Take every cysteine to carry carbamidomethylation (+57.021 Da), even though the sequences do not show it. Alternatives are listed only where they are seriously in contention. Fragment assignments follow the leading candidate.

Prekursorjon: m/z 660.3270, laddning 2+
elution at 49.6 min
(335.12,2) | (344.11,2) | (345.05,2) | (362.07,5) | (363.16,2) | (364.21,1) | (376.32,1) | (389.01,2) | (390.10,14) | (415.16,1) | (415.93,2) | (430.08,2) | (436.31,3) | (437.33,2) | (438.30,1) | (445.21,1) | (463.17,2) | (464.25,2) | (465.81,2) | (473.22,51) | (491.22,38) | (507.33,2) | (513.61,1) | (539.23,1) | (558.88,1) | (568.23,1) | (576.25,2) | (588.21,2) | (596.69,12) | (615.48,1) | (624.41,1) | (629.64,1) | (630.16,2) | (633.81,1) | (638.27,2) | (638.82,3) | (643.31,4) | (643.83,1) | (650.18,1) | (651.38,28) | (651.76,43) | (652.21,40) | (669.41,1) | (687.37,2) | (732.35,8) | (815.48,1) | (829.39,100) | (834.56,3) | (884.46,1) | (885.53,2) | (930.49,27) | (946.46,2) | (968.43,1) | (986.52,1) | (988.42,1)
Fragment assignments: 335.12 (y2 +CR), 436.31 (y3 +T), 732.35 (y6 +PQA), 829.39 (y7 +P), 930.49 (y8 +T), 596.69 (y11++ +GGF), 390.10 (b5), 491.22 (b6 +T), 588.21 (b7 +P), 473.22 (b6-H2O), 362.07 (a5), 651.76 (precursor-H2O++), 652.21 (precursor-NH3++)
Peptide call: GAGGFTPPQATCR
Confidence in the match: 99%
Mods: only the fixed ones
Formula: C55H86N18O18S
Monoisotopic mass: 1318.6088 Da
Intensity explained: 78%
Source protein: Regulatory protein, FmdB family (dsmv_0103, S7VBH6)
Protein's organism: Desulfococcus multivorans
Observed mass: 1318.639 Da

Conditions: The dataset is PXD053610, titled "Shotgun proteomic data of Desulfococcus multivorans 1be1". Organism of origin: Desulfococcus multivorans DSM 2059. The sample: strain: 1be1 (DSM 2059); material: cells; extract: whole-cell lysate, tryptic digest (soluble proteins, shotgun). Digestion: trypsin. The data come from Bruker Daltonics amaZon series. Fragment m/z values are accurate only to about 0.5.